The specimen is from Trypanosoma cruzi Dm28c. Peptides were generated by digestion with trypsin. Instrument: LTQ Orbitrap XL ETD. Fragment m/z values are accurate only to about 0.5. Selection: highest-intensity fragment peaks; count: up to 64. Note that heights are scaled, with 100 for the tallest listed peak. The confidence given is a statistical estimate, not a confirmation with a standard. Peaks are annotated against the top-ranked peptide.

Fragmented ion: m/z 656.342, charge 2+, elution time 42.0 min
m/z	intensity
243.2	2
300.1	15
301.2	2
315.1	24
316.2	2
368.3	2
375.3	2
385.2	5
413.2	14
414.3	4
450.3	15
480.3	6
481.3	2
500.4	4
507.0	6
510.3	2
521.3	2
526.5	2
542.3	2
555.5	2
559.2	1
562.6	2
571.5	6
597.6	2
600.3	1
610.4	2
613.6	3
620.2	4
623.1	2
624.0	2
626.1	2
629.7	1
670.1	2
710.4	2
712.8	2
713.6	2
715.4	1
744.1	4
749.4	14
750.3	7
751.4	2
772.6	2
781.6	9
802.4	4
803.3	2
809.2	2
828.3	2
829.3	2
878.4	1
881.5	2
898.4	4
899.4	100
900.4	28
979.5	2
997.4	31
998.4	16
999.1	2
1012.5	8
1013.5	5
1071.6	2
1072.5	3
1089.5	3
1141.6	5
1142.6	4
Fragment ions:
315.1,y3+
414.3,y4+
802.4,y8+
899.4,y9+
450.3,y9++
1012.5,y10+
1141.6,y11+
571.5,y11++
300.1,b3+
413.2,b4+
898.4,b9+
997.4,b10+
979.5,b10-H2O+
385.2,a4+
803.3,y8+ iso1
900.4,y9+ iso1
998.4,b10+ iso1
1013.5,y10+ iso1
1142.6,y11+ iso1
Best hit: AVELPSDDAVPAK, probability 99%
Chemical formula: C57H94N14O21
Theoretical neutral mass: 1310.6718 Da
Matched intensity: 70%
Cleavages seen: 6 of 12
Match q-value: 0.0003
Order not fixed by the main ion series: A1-V2, S6-A9, P11-K13